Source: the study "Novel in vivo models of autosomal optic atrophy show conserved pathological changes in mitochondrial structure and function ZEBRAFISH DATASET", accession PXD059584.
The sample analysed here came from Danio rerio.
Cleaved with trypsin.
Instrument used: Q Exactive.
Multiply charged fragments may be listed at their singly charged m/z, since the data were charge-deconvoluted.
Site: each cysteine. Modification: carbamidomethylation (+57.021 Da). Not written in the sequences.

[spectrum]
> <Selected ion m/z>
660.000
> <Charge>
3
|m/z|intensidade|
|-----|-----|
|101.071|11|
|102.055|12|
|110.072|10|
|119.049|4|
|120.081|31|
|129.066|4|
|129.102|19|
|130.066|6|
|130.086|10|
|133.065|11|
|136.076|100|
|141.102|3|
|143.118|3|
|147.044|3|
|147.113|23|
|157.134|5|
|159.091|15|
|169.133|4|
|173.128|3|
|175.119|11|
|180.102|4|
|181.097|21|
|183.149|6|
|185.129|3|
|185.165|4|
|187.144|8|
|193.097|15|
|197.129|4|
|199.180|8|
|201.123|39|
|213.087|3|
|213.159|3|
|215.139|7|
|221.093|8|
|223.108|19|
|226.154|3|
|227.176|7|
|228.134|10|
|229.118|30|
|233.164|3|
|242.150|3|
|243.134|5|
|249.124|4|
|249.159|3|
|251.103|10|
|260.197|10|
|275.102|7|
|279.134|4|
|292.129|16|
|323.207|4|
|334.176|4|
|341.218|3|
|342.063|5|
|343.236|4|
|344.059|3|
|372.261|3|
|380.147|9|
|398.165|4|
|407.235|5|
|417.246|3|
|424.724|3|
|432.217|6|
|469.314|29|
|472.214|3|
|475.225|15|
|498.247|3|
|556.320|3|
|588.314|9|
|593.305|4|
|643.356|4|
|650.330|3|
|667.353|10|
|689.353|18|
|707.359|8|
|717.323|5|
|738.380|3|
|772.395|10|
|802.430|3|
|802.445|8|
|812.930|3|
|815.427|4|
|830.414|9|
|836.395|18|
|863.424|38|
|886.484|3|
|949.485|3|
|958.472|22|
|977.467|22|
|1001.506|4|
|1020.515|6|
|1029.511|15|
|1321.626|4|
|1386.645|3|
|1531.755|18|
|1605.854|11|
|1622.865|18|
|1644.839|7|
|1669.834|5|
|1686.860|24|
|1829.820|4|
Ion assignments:
y1: 147.113
y2: 260.197
y3: 407.235
y4: 593.305
y5: 707.359
y6: 836.395
y7: 949.485
y8: 1020.515
y13²⁺: 815.427
y14: 1686.860
b2: 292.129
b6: 717.323
b7: 830.414
b8: 958.472
b9: 1029.511
y1-H2O: 129.102
y1-NH3: 130.086
y3-CH4SO: 343.236
y5-CH4SO: 643.356
y6-CH4SO: 772.395
y14-CH4SO: 1622.865
y14-NH3: 1669.834
b2-NH3: 275.102
immonium Q: 101.071
immonium E: 102.055
immonium Y: 136.076
immonium W: 159.091
Best candidate: YQGPRDLQALENWM[Oxidation]LK
Estimated confidence: 0.99
Calculated mass: 1976.9778 Da
Backbone bonds with an ion: 12 of 15
Protein match: Thioredoxin domain-containing protein 5 (txndc5, F1R184)
Position in protein: 120-135
Organism: Danio rerio
Stretches of unproven order: Y1-Q2, P4-D6